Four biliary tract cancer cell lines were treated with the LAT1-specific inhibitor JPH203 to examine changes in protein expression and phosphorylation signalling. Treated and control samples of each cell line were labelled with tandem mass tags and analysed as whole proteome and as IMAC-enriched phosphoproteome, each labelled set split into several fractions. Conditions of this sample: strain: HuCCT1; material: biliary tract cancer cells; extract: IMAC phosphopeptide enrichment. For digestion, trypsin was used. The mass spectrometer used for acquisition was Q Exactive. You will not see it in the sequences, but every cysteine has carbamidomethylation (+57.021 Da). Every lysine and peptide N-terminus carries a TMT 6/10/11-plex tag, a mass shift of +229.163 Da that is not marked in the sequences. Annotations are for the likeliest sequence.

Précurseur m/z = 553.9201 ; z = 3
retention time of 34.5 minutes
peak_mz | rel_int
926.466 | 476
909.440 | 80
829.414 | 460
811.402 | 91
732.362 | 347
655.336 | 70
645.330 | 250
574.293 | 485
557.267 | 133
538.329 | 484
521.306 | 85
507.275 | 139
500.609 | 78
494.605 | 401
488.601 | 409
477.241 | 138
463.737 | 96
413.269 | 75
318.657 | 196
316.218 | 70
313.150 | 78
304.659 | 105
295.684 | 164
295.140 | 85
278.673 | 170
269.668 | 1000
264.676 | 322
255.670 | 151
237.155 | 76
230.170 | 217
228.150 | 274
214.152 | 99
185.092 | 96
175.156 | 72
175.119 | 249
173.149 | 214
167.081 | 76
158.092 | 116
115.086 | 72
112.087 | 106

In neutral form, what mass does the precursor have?
Neutral mass = 3 × (m/z − 1.00728) = 1658.738 Da.

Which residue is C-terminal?
Arginine, symbol R.

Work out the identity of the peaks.
y5 574.293
y9 926.466
y8 829.414
y7 732.362
b2-H3PO4²⁺ 228.150
y6 645.330
y1 175.119
intact tag 230.170
b3-H3PO4²⁺ 318.657
y4 477.241
y5-NH3 557.267
y1-NH3 158.092
Imm-R-NH3 112.087
internal PS 185.092
y9²⁺ 463.737
y8-H2O 811.402
internal PSQ-H2O 295.140
y9-NH3 909.440
internal PSQ 313.150
internal PS-H2O 167.081

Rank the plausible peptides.
S[Phospho]RT[Phospho]PPSAPSQSR
Estimated confidence: 99%
Next best: none found

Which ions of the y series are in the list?
y1, y4, y5, y6, y7, y8 and y9.

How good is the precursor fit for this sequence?
Theoretical m/z = 553.9200, thus error = +0.2 ppm.

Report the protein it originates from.
Serine/arginine repetitive matrix protein 2 (SRRM2, Q9UQ35), residues 2407 to 2418.